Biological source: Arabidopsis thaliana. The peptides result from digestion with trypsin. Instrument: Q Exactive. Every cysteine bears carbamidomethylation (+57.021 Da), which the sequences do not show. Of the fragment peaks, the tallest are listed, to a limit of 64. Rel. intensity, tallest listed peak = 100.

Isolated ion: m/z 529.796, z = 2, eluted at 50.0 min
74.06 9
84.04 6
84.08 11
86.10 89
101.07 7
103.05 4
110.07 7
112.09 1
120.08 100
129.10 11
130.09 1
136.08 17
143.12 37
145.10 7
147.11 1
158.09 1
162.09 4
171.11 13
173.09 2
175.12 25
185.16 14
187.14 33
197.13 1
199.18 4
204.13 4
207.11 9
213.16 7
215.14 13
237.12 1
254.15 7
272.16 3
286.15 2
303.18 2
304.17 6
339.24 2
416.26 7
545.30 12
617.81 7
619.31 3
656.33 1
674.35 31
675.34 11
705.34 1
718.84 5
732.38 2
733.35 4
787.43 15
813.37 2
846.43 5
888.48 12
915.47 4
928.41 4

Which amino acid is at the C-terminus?
R, that is, arginine.

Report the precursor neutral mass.
First m/z − 1.00728, then × 2: 1057.577 Da.

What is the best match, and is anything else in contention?
GLTLEEIQR [confident]

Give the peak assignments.
74.06 -> T immonium, 84.04 -> E-H2O immonium, 86.10 -> L/I immonium, 101.07 -> Q immonium, 112.09 -> R-NH3 immonium, 143.12 -> a2, 158.09 -> y1-NH3, 171.11 -> b2, 175.12 -> y1, 187.14 -> internal LT-CO, 197.13 -> internal LT-H2O, 215.14 -> internal LT, 254.15 -> b3-H2O, 272.16 -> b3, 286.15 -> y2-NH3, 303.18 -> y2, 416.26 -> y3, 545.30 -> y4, 656.33 -> y5-H2O, 674.35 -> y5, 787.43 -> y6, 888.48 -> y7

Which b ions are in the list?
b2 and b3.

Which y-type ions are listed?
y1, y2, y3, y4, y5, y6 and y7.

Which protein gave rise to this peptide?
(thale cress) hypothetical protein (AT9943_LOCUS10157, A0A7G2EI98), residues 448 to 456; the same sequence is also encoded elsewhere (other genes: 1).

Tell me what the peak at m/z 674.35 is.
Assignment for m/z 674.35: y5, i.e. the last 5 residues (EEIQR), charge 1+.